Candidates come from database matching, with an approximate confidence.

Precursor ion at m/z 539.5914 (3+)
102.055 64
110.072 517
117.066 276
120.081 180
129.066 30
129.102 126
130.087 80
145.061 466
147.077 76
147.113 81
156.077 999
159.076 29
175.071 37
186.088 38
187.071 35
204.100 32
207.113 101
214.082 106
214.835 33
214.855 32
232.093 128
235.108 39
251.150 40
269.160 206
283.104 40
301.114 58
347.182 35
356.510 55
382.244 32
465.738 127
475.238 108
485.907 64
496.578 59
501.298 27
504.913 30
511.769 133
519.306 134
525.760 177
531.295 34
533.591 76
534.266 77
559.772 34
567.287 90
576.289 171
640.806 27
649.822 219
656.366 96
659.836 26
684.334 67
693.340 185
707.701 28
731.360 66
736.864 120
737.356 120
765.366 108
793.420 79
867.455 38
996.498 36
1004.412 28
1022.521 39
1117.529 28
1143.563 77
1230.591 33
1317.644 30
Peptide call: SGSSFETQHHHLLH, confident
Intensity explained: 72%
Protein: A-type voltage-gated potassium channel KCND2 (Kcnd2, Q9Z0V2)
Species: Mus musculus
Peptide ends: one end was not made by the enzyme
Interpreted peaks:
m/z 156.077: y1
m/z 269.160: y2
m/z 382.244: y3
m/z 519.306: y4
m/z 656.366: y5
m/z 793.420: y6
m/z 1022.521: y8
m/z 511.769: y8^2+
m/z 576.289: y9^2+
m/z 649.822: y10^2+
m/z 693.340: y11^2+
m/z 736.864: y12^2+
m/z 765.366: y13^2+
m/z 145.061: b2
m/z 232.093: b3
m/z 251.150: y2-18
m/z 567.287: y9-18^2+
m/z 684.334: y11-18^2+
m/z 214.082: b3-18
m/z 301.114: b4-18
m/z 117.066: a2
m/z 204.100: a3
m/z 533.591: parent-18^3+
m/z 147.077: int SS-28
m/z 175.071: int SS
m/z 207.113: int SF-28
m/z 235.108: int SF
m/z 102.055: immonium E
m/z 110.072: immonium H
m/z 120.081: immonium F

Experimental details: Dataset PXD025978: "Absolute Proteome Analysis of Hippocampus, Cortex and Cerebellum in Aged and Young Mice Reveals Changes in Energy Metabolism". The sample analysed here came from Mus musculus. Label-free total protein approach proteomics comparing young (1 month) and aged (22 month) mouse brains. Hippocampus, frontal cortex and cerebellum from five animals per age group were analysed to assess age-related changes in energy metabolism and neurotransmission proteins. Brain regions lysed in SDS; MED FASP digestion with LysC then trypsin without cysteine alkylation; LC-MS/MS on Q Exactive HF; MaxQuant analysis with total protein approach quantification. Sample conditions: strain: C57BL/10J; extract: SDS lysate, MED FASP LysC and trypsin digest. enzyme=trypsin. Which instrument and fragmentation? Q Exactive HF and HCD.